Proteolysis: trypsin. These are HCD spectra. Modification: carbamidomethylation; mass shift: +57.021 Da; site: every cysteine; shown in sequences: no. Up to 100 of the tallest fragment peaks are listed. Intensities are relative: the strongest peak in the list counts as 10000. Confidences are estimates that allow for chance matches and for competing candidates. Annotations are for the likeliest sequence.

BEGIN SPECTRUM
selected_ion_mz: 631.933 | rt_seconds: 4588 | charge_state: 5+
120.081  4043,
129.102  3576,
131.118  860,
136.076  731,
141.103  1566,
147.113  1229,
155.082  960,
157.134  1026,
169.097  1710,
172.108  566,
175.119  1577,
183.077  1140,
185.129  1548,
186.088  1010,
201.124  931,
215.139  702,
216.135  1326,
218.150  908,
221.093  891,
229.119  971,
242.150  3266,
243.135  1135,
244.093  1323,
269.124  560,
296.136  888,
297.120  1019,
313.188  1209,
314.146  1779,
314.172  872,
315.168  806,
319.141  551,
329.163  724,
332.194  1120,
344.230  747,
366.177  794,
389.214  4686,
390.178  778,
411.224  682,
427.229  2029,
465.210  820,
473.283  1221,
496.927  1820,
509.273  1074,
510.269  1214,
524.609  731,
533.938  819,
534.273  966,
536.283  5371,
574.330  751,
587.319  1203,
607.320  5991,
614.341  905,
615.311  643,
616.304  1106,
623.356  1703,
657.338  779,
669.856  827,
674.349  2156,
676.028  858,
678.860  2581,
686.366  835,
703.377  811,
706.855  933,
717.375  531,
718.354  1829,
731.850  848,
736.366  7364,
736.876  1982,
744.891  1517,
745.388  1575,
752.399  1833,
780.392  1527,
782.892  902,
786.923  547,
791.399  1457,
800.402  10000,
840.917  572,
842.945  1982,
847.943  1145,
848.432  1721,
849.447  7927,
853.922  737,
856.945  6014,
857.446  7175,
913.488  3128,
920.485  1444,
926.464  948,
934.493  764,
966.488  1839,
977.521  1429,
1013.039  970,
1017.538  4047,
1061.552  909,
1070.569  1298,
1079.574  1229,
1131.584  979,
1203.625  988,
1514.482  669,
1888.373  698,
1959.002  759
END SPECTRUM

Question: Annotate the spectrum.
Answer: 147.113: y1 +K | 218.150: y2 +A | 332.194: y3 +N | 389.214: y4 +G | 536.283: y5 +F | 607.320: y6 +A | 736.366: y7 +E | 849.447: y8 +L | 920.485: y9 +A | 1017.538: y10 +P | 509.273: y10^2 | 1131.584: y11 +N | 216.135: b2 +SK | 344.230: b3 +K | 587.319: b5 +DQ | 674.349: b6 +S | 614.341: b12^2 | 678.860: b13^2 +E | 800.402: b15^2 +DQ | 533.938: b15^3 | 856.945: b16^2 +I | 913.488: b17^2 +I | 977.521: b18^2 +Q | 1013.039: b19^2 +A | 129.102: y1-H2O | 201.124: y2-NH3 | 315.168: y3-NH3 | 718.354: y7-H2O | 329.163: b6-NH3^2 | 669.856: b13-H2O^2 | 791.399: b15-H2O^2 | 847.943: b16-H2O^2 | 848.432: b16-NH3^2 | 1061.552: b20-NH3^2 | 141.103: internal PA-CO | 155.082: internal PG | 157.134: internal AL-CO | 169.097: internal PA | 185.129: internal AL | 186.088: internal AN | 215.139: internal TL | 242.150: internal QI | 243.135: internal LE | 244.093: internal DQ | 313.188: internal IQA | 314.146: internal QAN | 314.172: internal ALE | 319.141: internal FGN | 390.178: internal AFGN | 411.224: internal PALE | 427.229: internal IQAN | 120.081: Imm-F | 534.273: b15^3 M+1 | 857.446: b16^2 M+1

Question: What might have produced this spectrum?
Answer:
1) SKKDQSPGKGTLEDQIIQANPALEAFGNAK, almost certain

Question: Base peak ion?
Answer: The m/z 800.402 peak is b15^2, meaning the first 15 residues (SKKDQSPGKGTLEDQ), charge 2+.

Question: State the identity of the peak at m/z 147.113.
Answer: The m/z 147.113 peak is y1, meaning the last residue (K), charge 1+.